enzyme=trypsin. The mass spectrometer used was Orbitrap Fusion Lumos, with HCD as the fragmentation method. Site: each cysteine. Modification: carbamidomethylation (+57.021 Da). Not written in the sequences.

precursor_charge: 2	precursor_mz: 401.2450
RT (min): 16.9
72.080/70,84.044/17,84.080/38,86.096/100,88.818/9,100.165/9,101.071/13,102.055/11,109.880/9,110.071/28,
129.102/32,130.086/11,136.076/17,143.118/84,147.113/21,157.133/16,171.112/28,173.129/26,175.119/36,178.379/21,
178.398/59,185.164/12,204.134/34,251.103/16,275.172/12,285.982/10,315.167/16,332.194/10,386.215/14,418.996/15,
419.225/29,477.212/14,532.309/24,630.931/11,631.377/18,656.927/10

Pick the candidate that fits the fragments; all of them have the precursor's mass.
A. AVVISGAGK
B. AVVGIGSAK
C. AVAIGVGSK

Candidate A, AVVISGAGK. Counting the matched b and y ions gives 8 for A, 4 for B and 3 for C.

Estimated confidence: 0.99
Identified fragments:
y1 +K 147.11
y2 +G 204.13
y3 +A 275.17
y4 +G 332.19
y5 +S 419.23
y6 +I 532.31
y7 +V 631.38
b2 +AV 171.11
y1-H2O 129.10
y1-NH3 130.09
y4-NH3 315.17
a2 143.12
imm(V) 72.08
imm(K-NH3) 84.08
imm(L/I) 86.10